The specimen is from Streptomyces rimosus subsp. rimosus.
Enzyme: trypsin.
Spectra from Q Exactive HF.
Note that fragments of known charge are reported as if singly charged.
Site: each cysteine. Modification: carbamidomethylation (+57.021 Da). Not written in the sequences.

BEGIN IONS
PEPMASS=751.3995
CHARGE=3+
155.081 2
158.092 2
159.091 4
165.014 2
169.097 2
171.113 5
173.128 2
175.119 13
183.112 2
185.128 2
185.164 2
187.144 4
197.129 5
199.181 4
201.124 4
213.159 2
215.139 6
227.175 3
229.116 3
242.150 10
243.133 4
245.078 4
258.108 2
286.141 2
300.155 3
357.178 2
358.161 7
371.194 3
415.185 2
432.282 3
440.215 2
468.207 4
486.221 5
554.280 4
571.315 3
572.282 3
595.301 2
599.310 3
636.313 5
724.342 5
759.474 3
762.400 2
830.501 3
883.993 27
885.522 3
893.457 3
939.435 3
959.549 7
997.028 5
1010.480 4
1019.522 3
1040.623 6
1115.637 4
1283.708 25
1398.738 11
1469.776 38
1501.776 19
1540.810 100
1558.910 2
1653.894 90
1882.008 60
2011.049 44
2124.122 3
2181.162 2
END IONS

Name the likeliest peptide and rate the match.
AGLEDLLAADNERPEVTLVAR (prob. 99%)

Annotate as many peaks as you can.
1540.810 is y14 | 1653.894 is y15 | 1882.008 is y17 | 2011.049 is y18 | 1469.776 is y13 | 883.993 is y16²⁺ | 1283.708 is y11 | 175.119 is y1 | 1398.738 is y12 | 242.150 is b3 | 358.161 is LED internal | 1040.623 is y9 | 215.139 is TL internal | 197.129 is TL-H2O internal | 486.221 is b5 | 997.028 is y18-H2O²⁺ | 171.113 is GL internal | 199.181 is LL-CO internal | 243.133 is LE internal | 201.124 is VT internal | 245.078 is ED internal | 468.207 is b5-H2O | 187.144 is TL-CO internal | 300.155 is GLE internal | 2124.122 is y19 | 371.194 is b4 | 599.310 is b6 | 227.175 is LL internal | 185.128 is LA internal | 258.108 is AAD internal | 185.164 is LV-CO internal | 415.185 is GLED internal | 762.400 is y14-NH3²⁺ | 173.128 is VT-CO internal | 2181.162 is y20 | 183.112 is VT-H2O internal | 213.159 is LV internal | 158.092 is y1-NH3

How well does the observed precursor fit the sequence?
Error in ppm: -1.8 (calculated m/z 751.4009).

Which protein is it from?
Ribosomal RNA small subunit methyltransferase B (rsmB, A0ABY3ZFP4), residues 191 to 211.

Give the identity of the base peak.
The signal at m/z 1540.810 is annotated y14: the last 14 residues (AADNERPEVTLVAR), charge 1+.